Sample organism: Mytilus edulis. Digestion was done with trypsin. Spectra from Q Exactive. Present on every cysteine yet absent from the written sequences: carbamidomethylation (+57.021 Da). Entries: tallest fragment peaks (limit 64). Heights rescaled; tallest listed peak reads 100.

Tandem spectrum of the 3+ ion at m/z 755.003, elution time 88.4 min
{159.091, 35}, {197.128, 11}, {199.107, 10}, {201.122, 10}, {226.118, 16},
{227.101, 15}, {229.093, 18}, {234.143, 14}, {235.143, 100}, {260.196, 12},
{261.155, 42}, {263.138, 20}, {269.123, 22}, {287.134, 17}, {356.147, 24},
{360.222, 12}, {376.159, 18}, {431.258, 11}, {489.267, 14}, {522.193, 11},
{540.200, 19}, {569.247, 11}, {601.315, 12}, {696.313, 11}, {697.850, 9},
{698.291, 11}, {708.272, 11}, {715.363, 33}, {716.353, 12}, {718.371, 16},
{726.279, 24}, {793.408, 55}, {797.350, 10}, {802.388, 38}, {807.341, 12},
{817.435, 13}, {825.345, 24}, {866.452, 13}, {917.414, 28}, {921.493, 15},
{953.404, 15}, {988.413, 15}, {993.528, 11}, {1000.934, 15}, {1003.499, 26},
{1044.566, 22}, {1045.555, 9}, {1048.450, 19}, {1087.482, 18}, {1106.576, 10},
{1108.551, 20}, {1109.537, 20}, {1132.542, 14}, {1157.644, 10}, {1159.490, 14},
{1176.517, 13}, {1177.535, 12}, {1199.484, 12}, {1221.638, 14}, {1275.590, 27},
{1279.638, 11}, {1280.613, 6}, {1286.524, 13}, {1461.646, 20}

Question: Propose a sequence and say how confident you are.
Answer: YVEDASHWVQMDSPEEVNK [secure]

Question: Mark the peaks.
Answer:
| m/z | ion |
|---|---|
| 159.09 | imm W |
| 235.14 | a_2+ |
| 261.16 | y_2+ |
| 263.14 | b_2+ |
| 356.15 | internal PEE |
| 360.22 | y_3+ |
| 489.27 | y_4+ |
| 715.36 | y_6+ |
| 802.39 | y_7+ |
| 917.41 | y_8+ |
| 988.41 | b_8+ |
| 1000.93 | y_17++ |
| 1048.45 | y_9+ |
| 1087.48 | b_9+ |
| 1159.49 | y_10-NH3+ |
| 1176.52 | y_10+ |
| 1275.59 | y_11+ |
| 1461.65 | y_12+ |

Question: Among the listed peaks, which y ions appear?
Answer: y2, y3, y4, y6, y7, y8, y9, y10, y11, y12 and y17.

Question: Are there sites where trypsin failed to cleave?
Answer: It has none.

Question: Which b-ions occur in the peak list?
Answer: b2, b8 and b9.